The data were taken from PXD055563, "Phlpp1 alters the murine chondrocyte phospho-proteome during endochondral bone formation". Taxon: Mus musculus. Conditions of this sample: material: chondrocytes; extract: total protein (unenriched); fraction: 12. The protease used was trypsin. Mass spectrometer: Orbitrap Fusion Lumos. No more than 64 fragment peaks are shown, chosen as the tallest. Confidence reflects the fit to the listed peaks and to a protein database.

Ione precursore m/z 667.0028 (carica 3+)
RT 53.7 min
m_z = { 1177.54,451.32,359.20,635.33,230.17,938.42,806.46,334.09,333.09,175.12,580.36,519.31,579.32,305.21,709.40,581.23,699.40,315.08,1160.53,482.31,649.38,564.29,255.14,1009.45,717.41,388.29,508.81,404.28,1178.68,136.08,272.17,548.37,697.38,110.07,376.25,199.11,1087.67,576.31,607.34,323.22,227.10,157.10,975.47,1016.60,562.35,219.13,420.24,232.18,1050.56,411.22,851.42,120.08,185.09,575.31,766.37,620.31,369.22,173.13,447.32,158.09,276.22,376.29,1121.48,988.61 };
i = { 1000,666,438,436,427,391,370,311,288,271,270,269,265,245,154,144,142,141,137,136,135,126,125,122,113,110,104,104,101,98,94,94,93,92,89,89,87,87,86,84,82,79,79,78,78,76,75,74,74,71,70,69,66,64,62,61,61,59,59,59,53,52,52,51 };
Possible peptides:
- [TMTpro]-DSGAMGDAPSPEEK[TMTpro] | 99%
Mods: a TMTpro tag on the N-terminus and a TMTpro tag on K14 | Molecular formula: C71[13C]14H137N17[15N]4O31S | Calculated mass: 1997.9861 Da | Error: +0.2 ppm | Share of listed intensity explained: 30% | Bond coverage: 10 of 13 | Protein match: Tyrosine--tRNA ligase (Yars1, A2A7S7) | Location: 33-46 | Organism: Mus musculus | Measured neutral mass: 1997.987 Da | Residues whose order the peaks leave open: S2-G3, G6-D7, P9-S10
Peak annotations: 451.32 y1, 635.33 b4, 938.42 b7, 806.46 y4, 580.36 y2, 305.21 whole tag, 709.40 y3, 564.29 b3, 1009.45 b8, 607.34 a4, 562.35 y2-H2O, 420.24 b1, 766.37 b5